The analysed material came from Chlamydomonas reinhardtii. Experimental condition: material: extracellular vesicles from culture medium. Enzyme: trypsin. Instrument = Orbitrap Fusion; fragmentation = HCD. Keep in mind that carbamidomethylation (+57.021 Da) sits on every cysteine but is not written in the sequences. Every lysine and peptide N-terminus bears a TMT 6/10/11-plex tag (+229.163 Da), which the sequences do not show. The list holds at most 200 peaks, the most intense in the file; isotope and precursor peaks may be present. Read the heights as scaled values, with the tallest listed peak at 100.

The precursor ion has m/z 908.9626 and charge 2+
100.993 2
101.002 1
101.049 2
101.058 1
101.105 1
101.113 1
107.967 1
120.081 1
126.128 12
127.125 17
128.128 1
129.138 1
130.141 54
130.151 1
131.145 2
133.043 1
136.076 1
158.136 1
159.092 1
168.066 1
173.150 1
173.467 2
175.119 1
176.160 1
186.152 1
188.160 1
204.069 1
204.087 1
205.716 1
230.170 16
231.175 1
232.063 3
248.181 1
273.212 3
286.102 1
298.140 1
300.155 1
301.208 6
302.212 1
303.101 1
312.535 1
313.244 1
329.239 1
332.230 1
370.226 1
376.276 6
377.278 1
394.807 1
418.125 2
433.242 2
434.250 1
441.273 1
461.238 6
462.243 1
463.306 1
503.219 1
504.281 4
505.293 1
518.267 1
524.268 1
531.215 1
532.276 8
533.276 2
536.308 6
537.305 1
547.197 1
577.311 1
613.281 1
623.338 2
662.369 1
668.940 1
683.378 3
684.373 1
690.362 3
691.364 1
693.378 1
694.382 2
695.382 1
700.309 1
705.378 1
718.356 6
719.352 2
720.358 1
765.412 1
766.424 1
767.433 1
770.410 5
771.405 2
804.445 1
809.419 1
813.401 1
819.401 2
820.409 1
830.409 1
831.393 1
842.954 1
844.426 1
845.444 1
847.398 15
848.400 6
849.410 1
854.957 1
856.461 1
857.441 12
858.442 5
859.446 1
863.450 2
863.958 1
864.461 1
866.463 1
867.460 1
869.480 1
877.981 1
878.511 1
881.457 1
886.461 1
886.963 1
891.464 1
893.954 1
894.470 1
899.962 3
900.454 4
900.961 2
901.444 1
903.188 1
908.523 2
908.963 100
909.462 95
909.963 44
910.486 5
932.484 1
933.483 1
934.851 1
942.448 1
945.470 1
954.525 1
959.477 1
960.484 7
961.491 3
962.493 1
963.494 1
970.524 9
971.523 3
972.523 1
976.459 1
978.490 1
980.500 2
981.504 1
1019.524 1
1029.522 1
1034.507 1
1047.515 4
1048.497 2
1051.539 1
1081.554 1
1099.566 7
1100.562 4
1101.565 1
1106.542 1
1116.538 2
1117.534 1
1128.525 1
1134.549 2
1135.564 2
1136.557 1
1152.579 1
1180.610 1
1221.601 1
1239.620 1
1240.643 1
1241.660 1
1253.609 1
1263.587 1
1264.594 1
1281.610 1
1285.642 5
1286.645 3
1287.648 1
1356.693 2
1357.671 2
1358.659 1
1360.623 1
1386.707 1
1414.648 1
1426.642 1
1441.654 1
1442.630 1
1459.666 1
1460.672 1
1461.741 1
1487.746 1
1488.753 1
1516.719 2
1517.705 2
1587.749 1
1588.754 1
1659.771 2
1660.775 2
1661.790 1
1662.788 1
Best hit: ACAWEISSFCK
Confidence: firm, 99%
Alternatives: none in contention
PTMs: only the fixed ones
Calculated mass: 1815.9054 Da
Mass error: +2.9 ppm
Intensity explained: 83%
Bonds covered: 10 of 10
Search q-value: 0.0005
Source protein: Golgi apparatus protein 1 (CHLRE_01g005050v5, A8JFZ2)
Location: 427-437
Taxon: Chlamydomonas reinhardtii
Stretches of unproven order: none
What each peak is: y1+ at 376.28; y2+ at 536.31; y3+ at 683.38; y4+ at 770.41; y5+ at 857.44; y6+ at 970.52; y7+ at 1099.57; y8+ at 1285.64; y9+ at 1356.69; y10+ at 1516.72; b1+ at 301.21; b2+ at 461.24; b3+ at 532.28; b4+ at 718.36; b5+ at 847.40; b6+ at 960.48; b7+ at 1047.52; b8+ at 1134.55; b9+ at 1281.61; b10+ at 1441.65; y7-H2O+ at 1081.55; b8-H2O+ at 1116.54; a1+ at 273.21; a2+ at 433.24; a3+ at 504.28; a4+ at 690.36; a5+ at 819.40; a6+ at 932.48; a7+ at 1019.52; p-H2O++ at 899.96; p-NH3++ at 900.45; p++ at 908.96; int CAWE at 547.20; immonium F at 120.08; immonium C(cam) at 133.04; immonium W at 159.09; cleaved tag at 230.17; reporter at 126.13; reporter at 127.13; reporter at 128.13; reporter at 129.14; reporter at 130.14; reporter at 131.15; cleaved tag isotope at 231.18; b1+ isotope at 302.21; y1+ isotope at 377.28; b2+ isotope at 462.24; b3+ isotope at 533.28; a4+ isotope at 691.36; b4+ isotope at 719.35; b4+ 2nd isotope at 720.36; a5+ isotope at 820.41; b5+ isotope at 848.40; b5+ 2nd isotope at 849.41; y5+ isotope at 858.44; y5+ 2nd isotope at 859.45; p-NH3++ isotope at 900.96; p++ isotope at 909.46; p++ 2nd isotope at 909.96; a6+ isotope at 933.48; b6+ isotope at 961.49; b6+ 2nd isotope at 962.49; b6+ 3rd isotope at 963.49; y6+ isotope at 971.52; y6+ 2nd isotope at 972.52; y7+ isotope at 1100.56; y7+ 2nd isotope at 1101.57; b8-H2O+ isotope at 1117.53; y8+ isotope at 1286.65; y8+ 2nd isotope at 1287.65